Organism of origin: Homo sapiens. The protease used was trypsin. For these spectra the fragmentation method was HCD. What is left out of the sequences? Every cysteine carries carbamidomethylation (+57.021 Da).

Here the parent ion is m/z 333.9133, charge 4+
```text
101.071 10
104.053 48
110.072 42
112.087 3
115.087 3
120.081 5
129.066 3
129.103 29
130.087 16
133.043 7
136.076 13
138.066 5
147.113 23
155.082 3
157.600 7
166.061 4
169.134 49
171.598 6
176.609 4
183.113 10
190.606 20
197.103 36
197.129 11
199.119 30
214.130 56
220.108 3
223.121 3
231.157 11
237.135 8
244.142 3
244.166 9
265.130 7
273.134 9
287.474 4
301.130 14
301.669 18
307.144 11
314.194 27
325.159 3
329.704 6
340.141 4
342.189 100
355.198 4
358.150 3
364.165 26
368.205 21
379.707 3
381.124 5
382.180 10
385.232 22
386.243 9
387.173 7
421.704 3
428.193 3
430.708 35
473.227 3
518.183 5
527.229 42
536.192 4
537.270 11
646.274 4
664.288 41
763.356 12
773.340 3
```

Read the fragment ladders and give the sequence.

The precursor at m/z 333.9133, charge 4+, has a neutral mass of 1331.624 Da.

y series (read from the C-terminus; start 19.018, water plus a proton):
y1 147.113: +128.095 = K
y2 307.144: +160.031 = C(+57.02)
y3 364.165: +57.021 = G
y4 527.229: +163.064 = Y
y5 664.288: +137.059 = H
y6 763.356: +99.068 = V
The gap from the last y ion to the whole peptide (MH+) is 569.28, which corresponds to an unread stretch

b ladder (N-terminus first), start = proton (1.007):
b2 214.130: +213.123 = a gap (could be G + R, or N + V, in either order)
b3 342.189: +128.059 = Q
b4 473.227: +131.038 = M

Across the two ladders, b 473.227 to the complement of y 763.356: 97.06 = P

Result: [213.123]QMPVHYGCK, incomplete where a mass is shown.

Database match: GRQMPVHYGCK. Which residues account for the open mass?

The gap of 213.123 is GR, calculated 213.123.
Calculated mass 1331.623 Da; observed 1331.624 Da.

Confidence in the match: very high, 99%
Peak annotations:
mz,ion
101.071,immonium Q
104.053,immonium M
110.072,immonium H
112.087,immonium R-NH3
129.103,y1-H2O
130.087,y1-NH3
133.043,immonium C(cam)
136.076,immonium Y
147.113,y1
169.134,internal-PV-CO
171.598,b3 2+
197.103,b2-NH3
197.129,internal-PV
214.130,b2
237.135,internal-VH
273.134,internal-HY-CO
287.474,y7 3+
301.130,internal-HY
307.144,y2
314.194,a3
325.159,b3-NH3
342.189,b3
358.150,internal-HYG
364.165,y3
381.124,internal-YGC
382.180,y6 2+
430.708,y7 2+
473.227,b4
518.183,internal-HYGC
527.229,y4
664.288,y5
763.356,y6